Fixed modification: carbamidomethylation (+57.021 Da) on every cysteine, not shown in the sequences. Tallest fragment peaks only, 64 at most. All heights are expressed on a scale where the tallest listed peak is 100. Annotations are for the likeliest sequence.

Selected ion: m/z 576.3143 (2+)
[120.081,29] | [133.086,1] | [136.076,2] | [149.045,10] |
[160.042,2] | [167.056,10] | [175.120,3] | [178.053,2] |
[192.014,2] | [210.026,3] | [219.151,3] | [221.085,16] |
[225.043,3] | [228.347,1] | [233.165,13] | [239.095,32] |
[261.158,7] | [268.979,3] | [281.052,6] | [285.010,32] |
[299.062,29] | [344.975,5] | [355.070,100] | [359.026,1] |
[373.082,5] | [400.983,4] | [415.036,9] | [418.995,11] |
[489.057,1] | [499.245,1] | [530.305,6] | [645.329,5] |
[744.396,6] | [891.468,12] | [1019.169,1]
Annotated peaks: y1 at 175.120, y4 at 530.305, y5 at 645.329, y6 at 744.396, y7 at 891.468, b2 at 261.158, a2 at 233.165, F immonium at 120.081
Possible peptides:
1) FLFVDLNQR (high, 99%)
Modified residues: none
Formula: C54H82N14O14
Theoretical neutral mass: 1150.6135 Da
Share of listed intensity explained: 22%
Backbone bonds with an ion: 5 of 8
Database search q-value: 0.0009
Stretches of unproven order: F1-L2, L6-Q8

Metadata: Protease for the digest: trypsin. Acquired on Orbitrap Fusion. Fragments with a clear isotope pattern were recalculated as singly charged ions.